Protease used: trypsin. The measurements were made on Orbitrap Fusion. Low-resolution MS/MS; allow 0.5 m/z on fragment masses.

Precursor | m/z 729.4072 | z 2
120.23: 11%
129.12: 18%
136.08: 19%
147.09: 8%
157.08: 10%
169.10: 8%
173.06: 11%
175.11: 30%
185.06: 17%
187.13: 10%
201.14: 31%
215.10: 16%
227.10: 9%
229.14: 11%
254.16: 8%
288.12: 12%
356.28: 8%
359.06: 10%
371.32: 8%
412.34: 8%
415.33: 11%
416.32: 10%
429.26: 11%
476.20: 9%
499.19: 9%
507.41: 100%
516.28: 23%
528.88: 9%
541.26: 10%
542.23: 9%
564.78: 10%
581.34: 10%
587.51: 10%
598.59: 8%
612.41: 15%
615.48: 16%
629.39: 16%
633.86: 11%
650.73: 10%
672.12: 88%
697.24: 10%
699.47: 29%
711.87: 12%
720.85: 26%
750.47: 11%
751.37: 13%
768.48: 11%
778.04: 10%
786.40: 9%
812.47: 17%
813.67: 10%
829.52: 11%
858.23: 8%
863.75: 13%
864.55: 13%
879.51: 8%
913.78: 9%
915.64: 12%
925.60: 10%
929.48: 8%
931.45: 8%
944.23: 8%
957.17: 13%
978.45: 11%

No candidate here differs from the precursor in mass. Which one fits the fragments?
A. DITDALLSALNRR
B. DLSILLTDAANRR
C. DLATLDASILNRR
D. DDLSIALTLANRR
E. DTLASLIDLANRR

Option A: DITDALLSALNRR. Count of matched b and y ions: 11 for A, 8 for B, 9 for C, 6 for D and 8 for E.

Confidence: 0.99
Annotated peaks:
- y1, 175.11
- y7 2+, 415.33
- y9 2+, 507.41
- y11 2+, 615.48
- y12 2+, 672.12
- b2, 229.14
- b5, 516.28
- y5-NH3, 612.41
- y8-NH3, 925.60
- a2, 201.14
- y5 or b6, 629.39
- y7 or b8, 829.52